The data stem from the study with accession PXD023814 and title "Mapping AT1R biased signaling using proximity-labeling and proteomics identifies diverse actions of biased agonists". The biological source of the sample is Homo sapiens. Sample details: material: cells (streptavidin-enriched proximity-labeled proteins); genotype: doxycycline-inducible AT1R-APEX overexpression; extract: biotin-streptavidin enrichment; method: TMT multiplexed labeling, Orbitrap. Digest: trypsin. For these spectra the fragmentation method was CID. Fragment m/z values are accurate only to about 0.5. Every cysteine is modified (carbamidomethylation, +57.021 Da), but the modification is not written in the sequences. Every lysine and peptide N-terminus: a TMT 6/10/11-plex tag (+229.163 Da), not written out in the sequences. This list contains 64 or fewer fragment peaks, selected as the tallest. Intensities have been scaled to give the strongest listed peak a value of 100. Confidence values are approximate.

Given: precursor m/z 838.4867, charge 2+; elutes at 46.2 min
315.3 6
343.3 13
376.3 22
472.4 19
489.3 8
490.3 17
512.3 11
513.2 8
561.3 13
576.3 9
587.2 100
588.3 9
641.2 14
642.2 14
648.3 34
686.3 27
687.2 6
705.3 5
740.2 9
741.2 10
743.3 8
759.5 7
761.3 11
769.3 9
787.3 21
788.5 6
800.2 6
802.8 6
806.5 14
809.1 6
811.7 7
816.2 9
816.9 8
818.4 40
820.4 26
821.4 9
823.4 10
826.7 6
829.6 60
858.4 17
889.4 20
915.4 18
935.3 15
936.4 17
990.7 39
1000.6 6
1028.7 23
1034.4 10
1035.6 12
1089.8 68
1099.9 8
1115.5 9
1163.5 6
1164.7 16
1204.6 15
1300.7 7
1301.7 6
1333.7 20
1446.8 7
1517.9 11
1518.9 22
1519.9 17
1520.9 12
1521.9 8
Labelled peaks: 376.3 [y_1 +K], 490.3 [y_2 +N], 561.3 [y_3 +A], 648.3 [y_4 +S], 761.3 [y_5 +L], 818.4 [y_6 +G], 889.4 [y_7 +A], 990.7 [y_8 +T], 1089.8 [y_9 +V], 1204.6 [y_10 +D], 1333.7 [y_11 +E], 343.3 [b_1 +I], 472.4 [b_2 +E], 587.2 [b_3 +D], 686.3 [b_4 +V], 787.3 [b_5 +T], 858.4 [b_6 +A], 915.4 [b_7 +G], 1028.7 [b_8 +L], 1115.5 [b_9 +S], 1300.7 [b_11 +AN], 743.3 [y_5-H2O], 769.3 [b_5-H2O], 315.3 [a_1], 759.5 [a_5], 1000.6 [a_8], 829.6 [prec-H2O++], 588.3 [b_3 iso1], 687.2 [b_4 iso1], 788.5 [b_5 iso1], 1301.7 [b_11 iso1]
Likeliest peptide: IEDVTAGLSANK - near certain, 99%
Modified residues: only the fixed ones; Chemical formula: C67[13C]8H128N16[15N]2O24; Calculated monoisotopic mass: 1674.9558 Da; Intensity explained: 66%; Bonds covered: 11 of 11; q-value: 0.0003; Taxon: Homo sapiens; Residues the ladder does not order: none